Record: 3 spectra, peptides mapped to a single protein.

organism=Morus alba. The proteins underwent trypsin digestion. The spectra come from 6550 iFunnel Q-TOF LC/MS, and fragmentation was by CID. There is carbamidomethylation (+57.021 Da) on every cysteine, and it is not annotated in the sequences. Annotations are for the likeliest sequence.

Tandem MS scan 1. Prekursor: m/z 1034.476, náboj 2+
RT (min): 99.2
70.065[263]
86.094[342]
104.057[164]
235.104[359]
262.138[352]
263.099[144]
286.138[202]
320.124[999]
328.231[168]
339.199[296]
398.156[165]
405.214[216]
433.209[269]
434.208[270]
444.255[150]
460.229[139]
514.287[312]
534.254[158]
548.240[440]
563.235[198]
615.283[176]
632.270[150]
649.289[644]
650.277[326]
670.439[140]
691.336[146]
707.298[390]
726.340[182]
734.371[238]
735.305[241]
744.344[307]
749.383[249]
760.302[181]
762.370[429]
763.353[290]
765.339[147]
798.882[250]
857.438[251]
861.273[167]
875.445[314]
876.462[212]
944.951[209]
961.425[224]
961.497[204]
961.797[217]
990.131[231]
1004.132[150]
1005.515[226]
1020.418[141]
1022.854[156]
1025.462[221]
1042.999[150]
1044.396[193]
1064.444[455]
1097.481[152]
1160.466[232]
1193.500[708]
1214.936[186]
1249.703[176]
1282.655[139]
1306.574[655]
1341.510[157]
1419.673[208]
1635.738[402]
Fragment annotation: 262.138 (y2 +DK); 563.235 (y4 +DW); 650.277 (y5 +S); 707.298 (y6 +G); 1064.444 (y9 +EDL); 1193.500 (y10 +E); 1306.574 (y11 +I); 1419.673 (y12 +L); 1635.738 (y14 +DT); 263.099 (b2 +DF); 320.124 (b3 +G); 433.209 (b4 +I); 548.240 (b5 +D); 649.289 (b6 +T); 762.370 (b7 +L); 875.445 (b8 +I); 632.270 (y5-18); 744.344 (b7-18); 857.438 (b8-18); 235.104 (a2); 405.214 (a4); 734.371 (a7); 1025.462 (precursor-18^2+); 286.138 (int GID); 86.094 (immonium L/I)
Leading candidate: DFGIDTLIEEDLGSDWDK [99%]

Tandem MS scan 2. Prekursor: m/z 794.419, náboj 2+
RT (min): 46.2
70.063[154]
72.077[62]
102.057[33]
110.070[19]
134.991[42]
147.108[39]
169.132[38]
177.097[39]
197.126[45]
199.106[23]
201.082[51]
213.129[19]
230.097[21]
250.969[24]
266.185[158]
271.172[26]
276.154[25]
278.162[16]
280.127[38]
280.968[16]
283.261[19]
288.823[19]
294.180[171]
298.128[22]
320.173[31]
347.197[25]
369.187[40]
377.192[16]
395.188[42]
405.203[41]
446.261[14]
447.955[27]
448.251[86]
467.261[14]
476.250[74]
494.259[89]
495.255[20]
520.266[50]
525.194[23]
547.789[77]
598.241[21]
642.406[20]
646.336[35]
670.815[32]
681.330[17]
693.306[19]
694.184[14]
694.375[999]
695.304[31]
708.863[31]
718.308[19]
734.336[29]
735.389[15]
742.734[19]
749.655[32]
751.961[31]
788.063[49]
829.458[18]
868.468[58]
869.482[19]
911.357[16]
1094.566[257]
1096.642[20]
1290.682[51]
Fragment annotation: 276.154 (y2 +EK); 347.197 (y3 +A); 446.261 (y4 +V); 868.468 (y8); 1094.566 (y10 +PE); 547.789 (y10^2+); 1290.682 (y12 +PV); 694.375 (y13^2+ +P); 395.188 (b4); 494.259 (b5 +V); 280.127 (b3-18); 476.250 (b5-18); 102.057 (a1); 169.132 (int PV-28); 197.126 (int PV); 294.180 (int PPV); 70.063 (immonium P)
Leading candidate: EAPPVPEPEPVVAEK [99%]

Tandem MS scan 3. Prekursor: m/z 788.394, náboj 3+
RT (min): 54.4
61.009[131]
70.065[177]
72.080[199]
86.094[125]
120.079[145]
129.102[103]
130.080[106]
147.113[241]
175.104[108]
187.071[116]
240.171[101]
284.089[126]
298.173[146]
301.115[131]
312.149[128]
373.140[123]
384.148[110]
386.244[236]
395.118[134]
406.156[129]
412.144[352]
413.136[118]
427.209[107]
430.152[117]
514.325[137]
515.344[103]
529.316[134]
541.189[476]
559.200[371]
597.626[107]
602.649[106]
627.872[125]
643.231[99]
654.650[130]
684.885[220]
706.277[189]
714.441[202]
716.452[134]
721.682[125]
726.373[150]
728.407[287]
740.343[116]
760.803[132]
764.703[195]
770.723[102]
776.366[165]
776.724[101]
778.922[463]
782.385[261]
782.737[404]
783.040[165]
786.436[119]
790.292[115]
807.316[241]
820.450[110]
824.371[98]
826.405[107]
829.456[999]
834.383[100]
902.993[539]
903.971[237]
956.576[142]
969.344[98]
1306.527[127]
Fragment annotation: 147.113 (y1 +K); 386.244 (y4 +PAA); 514.325 (y5 +K); 714.441 (y7 +TV); 956.576 (y9 +EI); 529.316 (y10^2+ +T); 684.885 (y13^2+ +DPV); 728.407 (y14^2+ +S); 778.922 (y15^2+ +T); 829.456 (y16^2+ +T); 902.993 (y17^2+ +F); 726.373 (y20^3+ +DQE); 187.071 (b2 +EG); 430.152 (b4 +DQ); 559.200 (b5 +E); 706.277 (b6 +F); 807.316 (b7 +T); 1306.527 (b12); 129.102 (y1-18); 820.450 (y16-18^2+); 284.089 (b3-18); 412.144 (b4-18); 413.136 (b4-17); 541.189 (b5-18); 790.292 (b7-17); 782.385 (precursor-18^3+); 301.115 (int GDQ); 70.065 (immonium P); 72.080 (immonium V); 86.094 (immonium L/I); 120.079 (immonium F)
Leading candidate: EGDQEFTTSDPVTEITVKPAAK [99%]

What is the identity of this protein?
Patellin-3 (L484_008304, W9RNQ0, Morus notabilis).

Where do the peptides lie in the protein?
EAPPVPEPEPVVAEK (40-54), DFGIDTLIEEDLGSDWDK (340-357), EGDQEFTTSDPVTEITVKPAAK (521-542).

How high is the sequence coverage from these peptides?
55/635 residues (9%).